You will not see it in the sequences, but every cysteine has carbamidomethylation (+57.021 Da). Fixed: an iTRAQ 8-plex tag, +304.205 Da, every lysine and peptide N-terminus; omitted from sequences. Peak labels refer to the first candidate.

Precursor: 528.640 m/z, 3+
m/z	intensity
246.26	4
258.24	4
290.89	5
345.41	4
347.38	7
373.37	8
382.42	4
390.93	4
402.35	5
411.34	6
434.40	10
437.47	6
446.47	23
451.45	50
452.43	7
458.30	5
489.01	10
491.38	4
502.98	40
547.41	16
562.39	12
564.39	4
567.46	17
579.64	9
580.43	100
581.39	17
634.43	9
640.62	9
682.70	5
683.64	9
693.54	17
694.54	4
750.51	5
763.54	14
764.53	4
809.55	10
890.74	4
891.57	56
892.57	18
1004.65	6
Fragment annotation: y2 (580.43); b5 (891.57); y1 (451.45); b6(2+) (502.98); b5(2+) (446.47); b5 M+1 (892.57); y3 (693.54); y2 M+1 (581.39); b2 (547.41); b4 (763.54); y2-H2O (562.39); b1 or y1-NH3 (434.40); b3 (634.43); b4-H2O(2+) (373.37); y1 M+1 (452.43); y3(2+) (347.38); y4(2+) (411.34); b5-H2O(2+) (437.47); b6 (1004.65); y2(2+) (290.89); y4-H2O(2+) (402.35); y3 M+1 (694.54); b4(2+) (382.42); b4 M+1 (764.53)
Candidates:
* ELSEQIEK (fairly confident)
Modified residues: only the fixed ones | Formula: C55[13C]14H118N16[15N]2O23 | Matched intensity: 81% | Neutral mass: 1582.898 Da

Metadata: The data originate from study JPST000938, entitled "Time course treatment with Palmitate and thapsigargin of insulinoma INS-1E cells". Sample species: Rattus rattus. Experimental condition: material: INS-1E insulinoma cells; strain: INS-1E. The protease here was trypsin. The instrument was LTQ Orbitrap Velos, and the fragmentation method was CID. Fragment m/z values are accurate only to about 0.5.